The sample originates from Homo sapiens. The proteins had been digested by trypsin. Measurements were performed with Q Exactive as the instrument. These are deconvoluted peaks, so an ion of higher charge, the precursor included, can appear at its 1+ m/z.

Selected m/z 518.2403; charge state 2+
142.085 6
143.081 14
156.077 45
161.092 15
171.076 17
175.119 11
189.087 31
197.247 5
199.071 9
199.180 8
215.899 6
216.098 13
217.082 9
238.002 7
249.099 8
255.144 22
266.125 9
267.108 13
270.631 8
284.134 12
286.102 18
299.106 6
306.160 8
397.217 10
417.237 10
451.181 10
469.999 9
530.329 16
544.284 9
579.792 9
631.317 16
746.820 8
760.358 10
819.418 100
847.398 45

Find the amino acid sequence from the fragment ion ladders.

The precursor m/z of 518.2403 at charge 2+ translates to a neutral mass of 1034.466 Da.

y ladder, starting at 19.018 for water plus a proton, read from the C-terminus:
y1 156.077: +137.059 = H
y2 284.134: +128.057 = Q
y3 397.217: +113.083 = L/I
y4 544.284: +147.067 = F
y5 631.317: +87.033 = S
y6 760.358: +129.041 = E
y7 847.398: +87.040 = S
Going from the last y ion to the whole peptide (MH+): 188.08 = a gap that could be G + M, or S + T

From these steps alone: <gap 188.08>SESFLQH. Each L may be isoleucine.

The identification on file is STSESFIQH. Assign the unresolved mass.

ST accounts for the 188.08 gap (calc. 188.080).
The whole peptide comes to 1034.467 Da, against 1034.466 measured.

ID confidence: 99%
Fragment ions:
y7+: 847.398
y1+: 156.077
b2+: 189.087
b2-H2O+: 171.076
y5+: 631.317
a2+: 161.092
y2-NH3+: 267.108
y2+: 284.134
y3+: 397.217
SESF internal: 451.181
y6+: 760.358
y2-H2O+: 266.125
y4+: 544.284
SE internal: 217.082
SE-H2O internal: 199.071